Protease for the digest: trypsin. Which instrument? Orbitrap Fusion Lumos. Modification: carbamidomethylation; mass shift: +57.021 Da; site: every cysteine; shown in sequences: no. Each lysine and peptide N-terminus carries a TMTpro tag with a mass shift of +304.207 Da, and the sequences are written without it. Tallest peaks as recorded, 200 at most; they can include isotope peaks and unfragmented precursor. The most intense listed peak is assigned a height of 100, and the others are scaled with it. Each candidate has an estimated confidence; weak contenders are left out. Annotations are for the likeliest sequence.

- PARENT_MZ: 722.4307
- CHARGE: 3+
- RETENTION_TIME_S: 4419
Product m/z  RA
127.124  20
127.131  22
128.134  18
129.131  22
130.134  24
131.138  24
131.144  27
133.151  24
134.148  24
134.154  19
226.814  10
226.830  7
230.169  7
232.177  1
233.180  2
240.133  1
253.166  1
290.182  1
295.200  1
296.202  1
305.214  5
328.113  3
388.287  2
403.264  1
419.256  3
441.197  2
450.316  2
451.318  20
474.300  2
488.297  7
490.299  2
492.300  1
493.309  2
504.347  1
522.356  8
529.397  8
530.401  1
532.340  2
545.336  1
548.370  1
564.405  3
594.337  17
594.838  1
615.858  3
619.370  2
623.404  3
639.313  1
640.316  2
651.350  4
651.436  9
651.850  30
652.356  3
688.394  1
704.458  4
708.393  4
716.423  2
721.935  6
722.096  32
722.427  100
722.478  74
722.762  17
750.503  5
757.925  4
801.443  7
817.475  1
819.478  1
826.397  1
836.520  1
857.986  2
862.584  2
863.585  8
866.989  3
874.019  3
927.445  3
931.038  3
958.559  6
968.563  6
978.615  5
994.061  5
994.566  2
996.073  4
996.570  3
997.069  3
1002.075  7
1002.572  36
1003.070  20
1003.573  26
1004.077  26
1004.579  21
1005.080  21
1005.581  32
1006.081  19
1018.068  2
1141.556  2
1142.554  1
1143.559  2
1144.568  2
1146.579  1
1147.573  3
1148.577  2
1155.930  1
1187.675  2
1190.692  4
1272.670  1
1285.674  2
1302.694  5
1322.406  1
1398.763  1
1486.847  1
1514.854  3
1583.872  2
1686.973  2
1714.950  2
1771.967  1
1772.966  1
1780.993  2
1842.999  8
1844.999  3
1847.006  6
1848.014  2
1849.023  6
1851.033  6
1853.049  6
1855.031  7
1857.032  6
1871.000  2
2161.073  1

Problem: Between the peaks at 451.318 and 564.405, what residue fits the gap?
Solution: The separation is 113.087, consistent with leucine or isoleucine (L/I) at residue mass 113.084.

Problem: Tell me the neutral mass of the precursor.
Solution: 2164.270 Da = 3 × (m/z − 1.00728).

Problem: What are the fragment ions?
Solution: 451.318 [y1], 564.405 [y2], 651.436 [y3], 750.503 [y4], 863.585 [y5], 978.615 [y6], 1190.692 [y8], 817.475 [y12(2+)], 874.019 [y13(2+)], 419.256 [b1], 532.340 [b2], 619.370 [b3], 819.478 [b5], 488.297 [b6(2+)], 1187.675 [b8], 594.337 [b8(2+)], 1302.694 [b9], 651.850 [b9(2+)], 708.393 [b10(2+)], 1514.854 [b11], 757.925 [b11(2+)], 801.443 [b12(2+)], 1714.950 [b13], 857.986 [b13(2+)], 688.394 [b4-H2O], 958.559 [b6-NH3], 1285.674 [b9-NH3], 1398.763 [b10-NH3], 1583.872 [b12-H2O], 504.347 [a2], 1486.847 [a11], 1686.973 [a13], 716.423 [precursor-H2O(3+)], 722.427 [precursor(3+)], 328.113 [internal PDD], 441.197 [internal PDDI], 305.214 [intact tag], 127.124 [tag reporter], 127.131 [tag reporter], 128.134 [tag reporter], 129.131 [tag reporter], 130.134 [tag reporter], 131.138 [tag reporter], 131.144 [tag reporter], 133.151 [tag reporter], 134.148 [tag reporter], 134.154 [tag reporter], 594.838 [b8(2+)+i], 652.356 [b9(2+)+i], 722.762 [precursor(3+)+i]

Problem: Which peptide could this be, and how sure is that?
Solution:
  NISSLRPDDIVSIK: 99%